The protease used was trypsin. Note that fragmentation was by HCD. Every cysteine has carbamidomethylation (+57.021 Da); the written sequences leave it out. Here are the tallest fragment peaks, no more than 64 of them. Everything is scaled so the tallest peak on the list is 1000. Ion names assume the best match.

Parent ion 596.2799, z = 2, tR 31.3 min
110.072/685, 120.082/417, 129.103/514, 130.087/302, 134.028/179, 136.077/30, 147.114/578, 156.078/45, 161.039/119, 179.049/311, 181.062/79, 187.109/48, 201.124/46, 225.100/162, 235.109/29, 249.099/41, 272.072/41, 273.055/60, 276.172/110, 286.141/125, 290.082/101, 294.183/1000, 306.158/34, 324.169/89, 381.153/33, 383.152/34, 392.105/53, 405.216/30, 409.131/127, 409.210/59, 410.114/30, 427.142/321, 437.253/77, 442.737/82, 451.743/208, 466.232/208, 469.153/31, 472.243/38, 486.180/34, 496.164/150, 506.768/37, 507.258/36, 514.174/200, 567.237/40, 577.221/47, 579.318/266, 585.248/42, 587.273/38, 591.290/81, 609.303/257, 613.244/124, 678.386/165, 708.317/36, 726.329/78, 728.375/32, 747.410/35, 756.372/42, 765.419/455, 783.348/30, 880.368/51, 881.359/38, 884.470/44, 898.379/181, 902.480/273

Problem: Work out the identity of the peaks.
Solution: 147.11 = y1; 294.18 = y2; 409.21 = y3; 466.23 = y4; 579.32 = y5; 678.39 = y6; 765.42 = y7; 902.48 = y8; 451.74 = y8^2; 290.08 = b2; 427.14 = b3; 514.17 = b4; 613.24 = b5; 726.33 = b6; 783.35 = b7; 898.38 = b8; 129.10 = y1-H2O; 130.09 = y1-NH3; 276.17 = y2-H2O; 747.41 = y7-H2O; 884.47 = y8-H2O; 442.74 = y8-H2O^2; 507.26 = y9-H2O^2; 272.07 = b2-H2O; 273.06 = b2-NH3; 409.13 = b3-H2O; 410.11 = b3-NH3; 496.16 = b4-H2O; 708.32 = b6-H2O; 880.37 = b8-H2O; 881.36 = b8-NH3; 486.18 = a4; 585.25 = a5; 587.27 = parent-H2O^2; 187.11 = internal-SV; 225.10 = internal-HS; 286.14 = internal-LGD; 306.16 = internal-HSV-H2O; 324.17 = internal-HSV; 437.25 = internal-HSVL; 110.07 = immonium H; 120.08 = immonium F

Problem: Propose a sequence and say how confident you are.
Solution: CQ[Deamidated]HSVLGDFK [high, 99%]

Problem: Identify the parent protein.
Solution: Glycine N-methyltransferase (GNMT, Q14749), residues 265 to 274.

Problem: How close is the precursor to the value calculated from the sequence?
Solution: The calculated m/z equals 596.2768; accordingly, the error equals +5.2 ppm.